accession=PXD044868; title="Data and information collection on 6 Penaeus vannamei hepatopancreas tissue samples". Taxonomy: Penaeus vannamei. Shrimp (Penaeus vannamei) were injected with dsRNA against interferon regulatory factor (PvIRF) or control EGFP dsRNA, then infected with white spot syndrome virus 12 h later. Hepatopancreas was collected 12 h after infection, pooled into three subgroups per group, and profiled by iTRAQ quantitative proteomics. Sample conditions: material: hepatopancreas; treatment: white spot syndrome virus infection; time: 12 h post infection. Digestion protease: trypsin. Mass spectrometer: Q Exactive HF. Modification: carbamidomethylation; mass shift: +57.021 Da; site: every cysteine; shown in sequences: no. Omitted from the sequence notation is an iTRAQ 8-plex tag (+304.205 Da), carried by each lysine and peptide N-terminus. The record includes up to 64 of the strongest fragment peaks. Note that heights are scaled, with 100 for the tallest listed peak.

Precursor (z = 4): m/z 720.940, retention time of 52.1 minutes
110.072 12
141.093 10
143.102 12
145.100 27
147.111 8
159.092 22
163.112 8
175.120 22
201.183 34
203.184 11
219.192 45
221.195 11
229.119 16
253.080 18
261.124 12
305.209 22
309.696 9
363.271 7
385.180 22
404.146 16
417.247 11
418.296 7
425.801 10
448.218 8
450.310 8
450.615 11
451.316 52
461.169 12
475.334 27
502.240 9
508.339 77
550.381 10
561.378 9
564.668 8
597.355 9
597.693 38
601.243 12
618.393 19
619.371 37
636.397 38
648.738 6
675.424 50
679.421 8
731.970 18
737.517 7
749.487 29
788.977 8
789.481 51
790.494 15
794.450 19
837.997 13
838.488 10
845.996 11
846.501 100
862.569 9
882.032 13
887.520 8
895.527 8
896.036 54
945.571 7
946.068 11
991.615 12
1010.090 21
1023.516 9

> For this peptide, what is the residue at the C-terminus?
Lysine, written K.

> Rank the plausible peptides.
KIVTANNLDNVVEIIQGK
P(correct): 0.99

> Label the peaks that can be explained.
229.119 int. LD
425.801 b2²⁺
451.316 y1
475.334 b3²⁺
508.339 y2
561.378 b5²⁺
618.393 b6²⁺
619.371 y3-NH3
636.397 y3
675.424 b7²⁺
731.970 b8²⁺
737.517 b1
749.487 y4
789.481 b9²⁺
837.997 b10-NH3²⁺
846.501 b10²⁺
862.569 y5
887.520 b11-NH3²⁺
896.036 b11²⁺
945.571 b12²⁺
946.068 b12²⁺ M+1
991.615 y6
1010.090 b13²⁺

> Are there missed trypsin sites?
Cleavage did not occur after K1; the total is 1.